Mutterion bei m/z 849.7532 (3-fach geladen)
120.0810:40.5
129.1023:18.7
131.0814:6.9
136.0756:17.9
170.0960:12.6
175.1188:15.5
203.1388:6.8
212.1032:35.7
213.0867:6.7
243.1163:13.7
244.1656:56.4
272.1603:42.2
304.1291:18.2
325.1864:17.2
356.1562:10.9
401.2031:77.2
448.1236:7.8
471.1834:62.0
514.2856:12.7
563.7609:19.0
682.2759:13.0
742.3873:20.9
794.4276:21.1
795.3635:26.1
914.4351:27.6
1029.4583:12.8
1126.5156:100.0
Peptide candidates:
1) (+57.02)-TLEIPGNSDPNIIPDGDFSSFVR, 0.35
Precursor neutral mass: 2546.238 Da
Annotation:
175.1188 → y(1)+
742.3873 → y(6)+
914.4351 → y(8)+
1029.4583 → y(9)+
1126.5156 → y(10)+
563.7609 → y(10)++
272.1603 → b(2)+
401.2031 → b(3)+
514.2856 → b(4)+
131.0814 → a(1)+
244.1656 → a(2)+
212.1032 → internal-PN
213.0867 → internal-DP
325.1864 → internal-PNI
356.1562 → internal-PGNS
471.1834 → internal-PGNSD
120.0810 → imm F

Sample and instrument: The sample derives from Equus caballus. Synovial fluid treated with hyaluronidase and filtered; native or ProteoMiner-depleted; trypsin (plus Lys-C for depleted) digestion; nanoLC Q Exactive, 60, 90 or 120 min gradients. Experimental condition: material: synovial fluid; extract: ProteoMiner depleted. The proteins had been digested by trypsin. Instrument = Q Exactive.